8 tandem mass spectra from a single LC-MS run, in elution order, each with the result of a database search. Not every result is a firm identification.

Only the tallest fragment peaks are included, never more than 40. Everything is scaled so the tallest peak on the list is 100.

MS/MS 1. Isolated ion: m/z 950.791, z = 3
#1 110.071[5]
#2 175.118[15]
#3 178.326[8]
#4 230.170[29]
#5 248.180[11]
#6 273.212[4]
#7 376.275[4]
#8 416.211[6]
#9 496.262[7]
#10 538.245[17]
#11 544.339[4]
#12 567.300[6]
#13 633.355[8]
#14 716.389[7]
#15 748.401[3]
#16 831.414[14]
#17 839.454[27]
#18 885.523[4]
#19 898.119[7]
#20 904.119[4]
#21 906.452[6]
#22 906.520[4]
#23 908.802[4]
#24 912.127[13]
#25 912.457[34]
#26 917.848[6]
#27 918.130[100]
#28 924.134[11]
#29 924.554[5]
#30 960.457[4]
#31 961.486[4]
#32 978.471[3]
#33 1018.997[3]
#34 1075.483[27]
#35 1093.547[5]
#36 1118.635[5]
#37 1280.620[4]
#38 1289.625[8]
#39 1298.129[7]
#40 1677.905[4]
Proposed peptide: [TMT6plex]-ASRGDDEDIS[Phospho]TEFGHK[TMT6plex]APSHR
Conf.: 0.95
Modifications: a TMT 6/10/11-plex tag on the N-terminus, phosphorylation on S10 and a TMT 6/10/11-plex tag on K16
Neutral mass: 2849.351 Da
Fragment annotation: immonium H 110.071; y1 175.118; tag ion 230.170; a1 273.212; b6^2 416.211; y4 496.262; b8^2 538.245; b3 544.339; y5 567.300; y9^2 633.355; b5 716.389; y11^2 748.401; b6 831.414; y13-H3PO4^2 839.454; precursor-H3PO4^3 918.130; y6 924.554; b7 960.457; y15-H3PO4^2 961.486; y16-H3PO4^2 1018.997; b8 1075.483; b16-H3PO4^2 1093.547; y8 1118.635; b20-H3PO4^2 1289.625; y13-H3PO4 1677.905

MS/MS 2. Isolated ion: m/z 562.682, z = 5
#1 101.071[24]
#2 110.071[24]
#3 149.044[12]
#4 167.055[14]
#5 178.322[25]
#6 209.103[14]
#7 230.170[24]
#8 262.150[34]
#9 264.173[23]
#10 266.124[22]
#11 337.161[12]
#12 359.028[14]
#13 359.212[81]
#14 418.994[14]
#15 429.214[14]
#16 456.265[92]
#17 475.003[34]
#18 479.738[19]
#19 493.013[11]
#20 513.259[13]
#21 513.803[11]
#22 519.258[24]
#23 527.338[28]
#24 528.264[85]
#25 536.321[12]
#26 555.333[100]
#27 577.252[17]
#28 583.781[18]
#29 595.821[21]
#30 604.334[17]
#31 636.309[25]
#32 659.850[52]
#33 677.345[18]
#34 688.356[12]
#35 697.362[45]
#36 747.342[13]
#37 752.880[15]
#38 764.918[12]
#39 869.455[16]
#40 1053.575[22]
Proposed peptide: [TMT6plex]-EPVQGEIAHQPLQPTGPS[Phospho]SRESR
Conf.: 0.45
Competing matches: [TMT6plex]-EPVQGEIAHQPLQPTGPSS[Phospho]RESR - 0.45; [TMT6plex]-EPVQGEIAHQPLQPTGPSSRES[Phospho]R - 0.10
Neutral mass: 2808.374 Da
Fragment annotation (best match): immonium Q 101.071; immonium H 110.071; int. AH 209.103; tag ion 230.170; y2 262.150; int. HQ 266.124; int. AHQ 337.161; b1 359.212; y8-H3PO4^2 429.214; b2 456.265; y9-H3PO4^2 479.738; a3 527.338; y10-H3PO4^2 528.264; b3 555.333; y10^2 577.252; b9^2 595.821; b10^2 659.850; y13-H3PO4^2 697.362; b12^2 764.918; b6 869.455; b8 1053.575

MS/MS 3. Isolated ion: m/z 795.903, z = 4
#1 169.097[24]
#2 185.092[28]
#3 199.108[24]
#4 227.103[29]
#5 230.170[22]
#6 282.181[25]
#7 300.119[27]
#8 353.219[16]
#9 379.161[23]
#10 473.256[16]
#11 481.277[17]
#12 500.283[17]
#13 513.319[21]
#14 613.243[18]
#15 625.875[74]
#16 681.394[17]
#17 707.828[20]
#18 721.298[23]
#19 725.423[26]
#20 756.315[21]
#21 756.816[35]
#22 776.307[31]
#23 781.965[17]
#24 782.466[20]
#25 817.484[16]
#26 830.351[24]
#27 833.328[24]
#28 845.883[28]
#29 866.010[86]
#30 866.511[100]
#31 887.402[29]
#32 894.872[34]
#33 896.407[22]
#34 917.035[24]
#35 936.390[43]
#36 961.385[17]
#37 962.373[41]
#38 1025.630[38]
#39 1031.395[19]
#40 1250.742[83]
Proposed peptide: [TMT6plex]-TS[Phospho]DYGQSETATPALAQPQPAK[TMT6plex]PVER
Conf.: 0.35
Competing matches: [TMT6plex]-TSDY[Phospho]GQSETATPALAQPQPAK[TMT6plex]PVER - 0.30; [TMT6plex]-T[Phospho]SDYGQSETATPALAQPQPAK[TMT6plex]PVER - 0.20
Neutral mass: 3179.583 Da
Fragment annotation (best match): int. PA 169.097; int. TP 199.108; tag ion 230.170; int. PAL 282.181; int. PALA 353.219; int. PALAQ 481.277; y4 500.283; y7^2 513.319; b3 613.243; y9^2 625.875; y10-NH3^2 681.394; y11^2 725.423; b4 776.307; y12^2 781.965; y12^2 M+1 782.466; y13^2 817.484; b5 833.328; y14^2 866.010; y14^2 M+1 866.511; b6 961.385; y7 1025.630; b7-NH3 1031.395; y9 1250.742

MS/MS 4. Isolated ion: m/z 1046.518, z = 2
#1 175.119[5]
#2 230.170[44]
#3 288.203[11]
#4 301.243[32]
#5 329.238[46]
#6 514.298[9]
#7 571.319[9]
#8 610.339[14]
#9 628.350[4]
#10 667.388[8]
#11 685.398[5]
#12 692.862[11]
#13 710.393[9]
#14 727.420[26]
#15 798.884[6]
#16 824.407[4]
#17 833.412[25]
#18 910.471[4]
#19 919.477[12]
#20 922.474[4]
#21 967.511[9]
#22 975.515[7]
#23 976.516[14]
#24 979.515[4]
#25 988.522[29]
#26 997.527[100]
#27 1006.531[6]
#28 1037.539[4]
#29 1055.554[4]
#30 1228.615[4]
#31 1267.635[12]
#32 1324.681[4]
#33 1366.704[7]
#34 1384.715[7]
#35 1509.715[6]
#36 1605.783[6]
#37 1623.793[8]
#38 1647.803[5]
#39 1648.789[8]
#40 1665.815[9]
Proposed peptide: [TMT6plex]-VPS[Phospho]DSSLGTPDGRPELR
Conf.: 0.55
Competing matches: [TMT6plex]-VPSDSSLGT[Phospho]PDGRPELR - 0.20; [TMT6plex]-VPSDS[Phospho]SLGTPDGRPELR - 0.15; [TMT6plex]-VPSDSS[Phospho]LGTPDGRPELR - 0.10
Neutral mass: 2091.021 Da
Fragment annotation (best match): y1 175.119; tag ion 230.170; y2 288.203; a1 301.243; b1 329.238; y4 514.298; b4-H3PO4 610.339; y13^2 692.862; y6-NH3 710.393; y6 727.420; y16-H3PO4^2 833.412; b16-H3PO4^2 910.471; y8-NH3 922.474; precursor-H3PO4^2 997.527; b9-H3PO4 1055.554; b11-H3PO4 1267.635; y13-H2O 1366.704; y13 1384.715; y16-H3PO4 1665.815

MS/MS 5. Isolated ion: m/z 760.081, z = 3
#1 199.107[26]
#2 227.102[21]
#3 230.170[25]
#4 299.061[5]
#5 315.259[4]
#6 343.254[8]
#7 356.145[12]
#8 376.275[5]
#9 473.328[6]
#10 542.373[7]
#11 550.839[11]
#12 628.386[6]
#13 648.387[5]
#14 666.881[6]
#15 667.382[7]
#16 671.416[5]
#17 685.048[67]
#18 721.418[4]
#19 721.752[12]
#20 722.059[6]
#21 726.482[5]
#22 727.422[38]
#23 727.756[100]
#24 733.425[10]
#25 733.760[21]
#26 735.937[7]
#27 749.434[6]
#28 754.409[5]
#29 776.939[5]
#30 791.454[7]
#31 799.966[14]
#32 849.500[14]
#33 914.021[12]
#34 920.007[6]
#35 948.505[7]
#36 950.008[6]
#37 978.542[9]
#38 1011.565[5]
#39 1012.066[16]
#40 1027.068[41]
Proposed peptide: [TMT6plex]-IVADK[TMT6plex]DYS[Phospho]VTANSK[TMT6plex]
Conf.: 0.85
Competing matches: [TMT6plex]-IVADK[TMT6plex]DY[Phospho]SVTANSK[TMT6plex] - 0.10
Modifications: a TMT 6/10/11-plex tag on the N-terminus, a TMT 6/10/11-plex tag on K5, phosphorylation on S8 and a TMT 6/10/11-plex tag on K14
Neutral mass: 2277.221 Da
Fragment annotation (best match): tag ion 230.170; a1 315.259; b1 343.254; y1 376.275; b6^2 550.839; b4 628.386; y4 648.387; b8-H3PO4^2 666.881; b8-H3PO4^2 M+1 667.382; precursor-H3PO4^3 727.422; y5 749.434; precursor-NH3^3 754.409; y10-H3PO4^2 776.939

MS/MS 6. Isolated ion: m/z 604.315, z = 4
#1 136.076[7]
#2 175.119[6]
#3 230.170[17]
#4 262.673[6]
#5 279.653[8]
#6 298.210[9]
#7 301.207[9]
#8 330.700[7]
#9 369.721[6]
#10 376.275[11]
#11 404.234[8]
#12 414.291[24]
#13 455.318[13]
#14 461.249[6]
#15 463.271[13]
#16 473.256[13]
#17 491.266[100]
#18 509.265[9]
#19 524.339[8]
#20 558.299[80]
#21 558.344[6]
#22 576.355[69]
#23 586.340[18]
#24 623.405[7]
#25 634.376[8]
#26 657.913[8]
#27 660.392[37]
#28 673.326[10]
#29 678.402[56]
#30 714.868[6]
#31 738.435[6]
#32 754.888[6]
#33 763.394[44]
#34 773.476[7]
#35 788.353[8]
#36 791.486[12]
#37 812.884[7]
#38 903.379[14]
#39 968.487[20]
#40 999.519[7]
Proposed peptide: [TMT6plex]-ALYTLPK[TMT6plex]S[Phospho]VDDDPNTAR
Conf.: 0.99
Modifications: a TMT 6/10/11-plex tag on the N-terminus, a TMT 6/10/11-plex tag on K7 and phosphorylation on S8
Neutral mass: 2413.231 Da
Fragment annotation: immonium Y 136.076; y1 175.119; tag ion 230.170; y5^2 279.653; b1 301.207; b2 414.291; int. PK[TMT6plex] 455.318; y4 461.249; y5 558.299; b7^2 623.405; b8-H3PO4^2 657.913; b4-H2O 660.392; y6 673.326; b4 678.402; y11-H3PO4^2 714.868; y12-H3PO4^2 763.394; b5-H2O 773.476; y7 788.353; b5 791.486; y8 903.379

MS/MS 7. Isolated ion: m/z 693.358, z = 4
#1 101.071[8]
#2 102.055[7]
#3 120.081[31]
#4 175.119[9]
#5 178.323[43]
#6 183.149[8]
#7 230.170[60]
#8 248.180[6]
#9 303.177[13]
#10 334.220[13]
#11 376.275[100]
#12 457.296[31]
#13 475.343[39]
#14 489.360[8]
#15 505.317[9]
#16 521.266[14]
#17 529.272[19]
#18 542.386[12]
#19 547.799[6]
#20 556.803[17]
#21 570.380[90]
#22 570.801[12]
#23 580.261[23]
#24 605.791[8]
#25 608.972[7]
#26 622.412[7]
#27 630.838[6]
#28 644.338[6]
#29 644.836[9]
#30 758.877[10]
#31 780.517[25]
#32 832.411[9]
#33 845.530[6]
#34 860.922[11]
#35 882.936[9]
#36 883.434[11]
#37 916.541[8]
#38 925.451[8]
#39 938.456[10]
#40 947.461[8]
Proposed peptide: [TMT6plex]-INLPIQTFSALNFRETS[Phospho]PEQR
Conf.: 0.65
Competing matches: [TMT6plex]-INLPIQTFS[Phospho]ALNFRETSPEQR - 0.15; [TMT6plex]-INLPIQTFSALNFRET[Phospho]SPEQR - 0.10
Neutral mass: 2769.403 Da
Fragment annotation (best match): immonium Q 101.071; immonium E 102.055; immonium F 120.081; y1 175.119; tag ion 230.170; y2 303.177; b2 457.296; y4 529.272; a3 542.386; b3 570.380; y13-H3PO4^2 758.877; b5 780.517; y14-H3PO4^2 832.411; y15-H3PO4^2 882.936; y15-H3PO4^2 M+1 883.434

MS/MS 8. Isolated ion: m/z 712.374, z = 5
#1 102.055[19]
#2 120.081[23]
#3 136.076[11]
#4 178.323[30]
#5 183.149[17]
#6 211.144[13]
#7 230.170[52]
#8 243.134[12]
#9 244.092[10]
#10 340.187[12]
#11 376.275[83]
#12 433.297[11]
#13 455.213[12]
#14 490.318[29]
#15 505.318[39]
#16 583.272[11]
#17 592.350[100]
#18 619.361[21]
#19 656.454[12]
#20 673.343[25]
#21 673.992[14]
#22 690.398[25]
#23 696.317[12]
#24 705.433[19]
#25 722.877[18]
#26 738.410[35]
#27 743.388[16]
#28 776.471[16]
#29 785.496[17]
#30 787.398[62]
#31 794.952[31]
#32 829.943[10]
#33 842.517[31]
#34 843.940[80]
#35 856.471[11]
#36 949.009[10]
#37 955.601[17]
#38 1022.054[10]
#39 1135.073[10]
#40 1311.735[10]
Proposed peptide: [TMT6plex]-LS[Phospho]ADYEK[TMT6plex]VELPLEDQVGDLEALSEK[TMT6plex]
Conf.: 0.98
Modifications: a TMT 6/10/11-plex tag on the N-terminus, phosphorylation on S2, a TMT 6/10/11-plex tag on K7 and a TMT 6/10/11-plex tag on K25
Neutral mass: 3556.834 Da
Fragment annotation: immonium E 102.055; immonium Y 136.076; int. LP-CO 183.149; int. LP 211.144; tag ion 230.170; int. EL 243.134; int. DQ 244.092; int. ELP 340.187; y1 376.275; int. PLED 455.213; y2 505.318; int. PLEDQ 583.272; y3 592.350; b7^2 673.343; b4 696.317; y4 705.433; b8^2 722.877; b9-H3PO4^2 738.410; y5 776.471; b9^2 787.398; b10-H3PO4^2 794.952; b10^2 843.940; b12^2 949.009; b14-H3PO4^2 1022.054; b15^2 1135.073

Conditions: Derived from Mus musculus. enzyme=trypsin. Measured on Orbitrap Fusion Lumos.